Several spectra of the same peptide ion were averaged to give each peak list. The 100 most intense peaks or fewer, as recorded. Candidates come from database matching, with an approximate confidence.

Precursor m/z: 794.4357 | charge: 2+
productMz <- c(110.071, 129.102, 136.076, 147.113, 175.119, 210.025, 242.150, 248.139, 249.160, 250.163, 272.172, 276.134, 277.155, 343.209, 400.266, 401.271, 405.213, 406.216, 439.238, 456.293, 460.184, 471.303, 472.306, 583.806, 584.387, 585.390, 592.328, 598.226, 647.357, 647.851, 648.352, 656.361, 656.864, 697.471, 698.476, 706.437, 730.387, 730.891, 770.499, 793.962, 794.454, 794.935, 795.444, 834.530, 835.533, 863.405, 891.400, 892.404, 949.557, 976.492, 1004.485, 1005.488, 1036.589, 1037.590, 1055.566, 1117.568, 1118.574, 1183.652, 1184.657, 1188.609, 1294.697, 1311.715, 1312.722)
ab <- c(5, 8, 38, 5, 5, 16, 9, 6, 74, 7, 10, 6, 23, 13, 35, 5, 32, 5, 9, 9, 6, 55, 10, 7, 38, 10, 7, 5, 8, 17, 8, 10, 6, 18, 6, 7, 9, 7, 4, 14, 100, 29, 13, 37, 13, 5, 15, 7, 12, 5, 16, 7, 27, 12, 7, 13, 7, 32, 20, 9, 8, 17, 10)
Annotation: y1 (147.11), y3 (400.27), y4 (471.30), y5 (584.39), y6 (697.47), y7 (834.53), y8 (949.56), y9 (1036.59), y10 (1183.65), y10^2+ (592.33), y11 (1311.72), y11^2+ (656.36), b2 (277.16), b3 (405.21), b7 (891.40), b8 (1004.49), b9 (1117.57), b10 (1188.61), y1-H2O (129.10), y11-NH3 (1294.70), y11-H2O^2+ (647.36), y11-NH3^2+ (647.85), a2 (249.16), a7 (863.41), a8 (976.49), internal IQ (242.15), internal QF-CO (248.14), internal QF (276.13), imm(H) (110.07), imm(Y) (136.08), a2 M+1 (250.16), y3 M+1 (401.27), b3 M+1 (406.22), y4 M+1 (472.31), y5 M+1 (585.39), y11-NH3^2+ M+1 (648.35), y11^2+ M+1 (656.86), y6 M+1 (698.48), y7 M+1 (835.53), b7 M+1 (892.40), b8 M+1 (1005.49), y9 M+1 (1037.59), b9 M+1 (1118.57), y10 M+1 (1184.66), y11 M+1 (1312.72)
Top hit: YIQFSDHIIAPRK [99%]
Mods: none | Molecular formula: C74H114N20O19 | Calculated monoisotopic mass: 1586.8569 Da | Matched intensity: 73% | Bonds covered: 10 of 12 | Taxon: Escherichia coli | Order not fixed by the main ion series: Y1-I2, P11-R12

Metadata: The sample derives from Escherichia coli. Fragmentation method: HCD.